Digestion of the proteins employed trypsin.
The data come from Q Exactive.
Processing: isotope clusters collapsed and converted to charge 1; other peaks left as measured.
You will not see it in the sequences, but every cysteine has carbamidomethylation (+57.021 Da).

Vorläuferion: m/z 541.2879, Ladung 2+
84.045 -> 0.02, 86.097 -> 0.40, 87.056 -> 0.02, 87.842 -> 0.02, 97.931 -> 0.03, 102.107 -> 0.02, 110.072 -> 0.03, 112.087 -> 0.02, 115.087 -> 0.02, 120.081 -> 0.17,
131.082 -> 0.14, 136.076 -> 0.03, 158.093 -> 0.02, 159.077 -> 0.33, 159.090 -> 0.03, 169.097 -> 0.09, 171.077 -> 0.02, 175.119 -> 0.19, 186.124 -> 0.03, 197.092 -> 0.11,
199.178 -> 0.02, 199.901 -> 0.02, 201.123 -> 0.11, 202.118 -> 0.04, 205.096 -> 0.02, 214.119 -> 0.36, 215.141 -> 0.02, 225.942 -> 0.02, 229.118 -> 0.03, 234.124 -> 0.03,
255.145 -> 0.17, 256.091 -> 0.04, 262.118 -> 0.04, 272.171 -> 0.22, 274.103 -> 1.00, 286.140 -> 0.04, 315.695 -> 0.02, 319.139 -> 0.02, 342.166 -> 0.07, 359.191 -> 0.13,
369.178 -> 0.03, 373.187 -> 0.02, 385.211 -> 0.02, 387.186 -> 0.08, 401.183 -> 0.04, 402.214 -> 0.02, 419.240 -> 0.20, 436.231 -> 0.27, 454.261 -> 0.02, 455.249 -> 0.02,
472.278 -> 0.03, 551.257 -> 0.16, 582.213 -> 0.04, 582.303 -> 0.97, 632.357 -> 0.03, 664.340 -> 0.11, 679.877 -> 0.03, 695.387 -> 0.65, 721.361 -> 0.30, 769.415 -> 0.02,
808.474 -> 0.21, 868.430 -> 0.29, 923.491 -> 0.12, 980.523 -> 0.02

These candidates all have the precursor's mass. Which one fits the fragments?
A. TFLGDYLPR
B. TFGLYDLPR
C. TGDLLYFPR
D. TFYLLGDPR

C. Matched b and y ions per candidate: 3 for A, 4 for B, 11 for C and 4 for D.

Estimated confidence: firm, 99%
Matched peaks:
86.097 imm L/I
112.087 imm R-NH3
120.081 imm F
131.082 a2
136.076 imm Y
158.093 y1-NH3
159.077 b2
175.119 y1
201.123 int DL-CO
229.118 int DL
255.145 y2-NH3
256.091 b3-H2O
272.171 y2
274.103 b3
286.140 int GDL
359.191 a4
369.178 b4-H2O
387.186 b4
402.214 y3-NH3
419.240 y3
582.303 y4
695.387 y5
808.474 y6
923.491 y7
980.523 y8